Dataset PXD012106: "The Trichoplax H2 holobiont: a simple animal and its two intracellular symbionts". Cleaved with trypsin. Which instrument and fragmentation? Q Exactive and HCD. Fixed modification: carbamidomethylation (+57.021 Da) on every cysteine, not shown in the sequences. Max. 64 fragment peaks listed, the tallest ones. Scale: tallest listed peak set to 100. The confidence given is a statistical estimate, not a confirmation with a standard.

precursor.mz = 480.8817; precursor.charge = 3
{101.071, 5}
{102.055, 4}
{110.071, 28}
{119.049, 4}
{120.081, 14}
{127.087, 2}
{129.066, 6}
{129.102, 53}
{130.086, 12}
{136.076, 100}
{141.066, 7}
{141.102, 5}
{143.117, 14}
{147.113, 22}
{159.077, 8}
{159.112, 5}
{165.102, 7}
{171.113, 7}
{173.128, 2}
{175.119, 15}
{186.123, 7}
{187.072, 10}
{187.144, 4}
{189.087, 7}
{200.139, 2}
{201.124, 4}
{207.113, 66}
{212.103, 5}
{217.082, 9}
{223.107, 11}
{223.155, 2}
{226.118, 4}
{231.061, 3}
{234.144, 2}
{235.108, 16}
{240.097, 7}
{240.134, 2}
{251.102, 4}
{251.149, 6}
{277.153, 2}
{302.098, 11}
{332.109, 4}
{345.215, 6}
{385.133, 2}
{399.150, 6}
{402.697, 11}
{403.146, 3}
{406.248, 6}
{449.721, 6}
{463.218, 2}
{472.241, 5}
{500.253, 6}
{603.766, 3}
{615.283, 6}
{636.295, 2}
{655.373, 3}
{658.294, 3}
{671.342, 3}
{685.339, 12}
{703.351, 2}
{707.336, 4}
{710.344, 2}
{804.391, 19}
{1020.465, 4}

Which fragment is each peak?
147.113 is y1 +K, 406.248 is y3 +MK, 636.295 is y5 +DD, 707.336 is y6 +A, 804.391 is y7 +P, 402.697 is y7++, 1020.465 is y9 +DT, 603.766 is y11++ +AD, 235.108 is b2 +AY, 129.102 is y1-H2O, 130.086 is y1-NH3, 207.113 is a2, 159.077 is AD-CO internal, 187.072 is AD internal, 189.087 is DT-CO internal, 217.082 is DT internal, 231.061 is DD internal, 302.098 is ADD internal, 332.109 is DDT internal, 399.150 is PADD internal, 403.146 is ADDT internal, 136.076 is Imm-Y

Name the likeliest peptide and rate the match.
* AYADDTPADDMKK (prob. 0.99)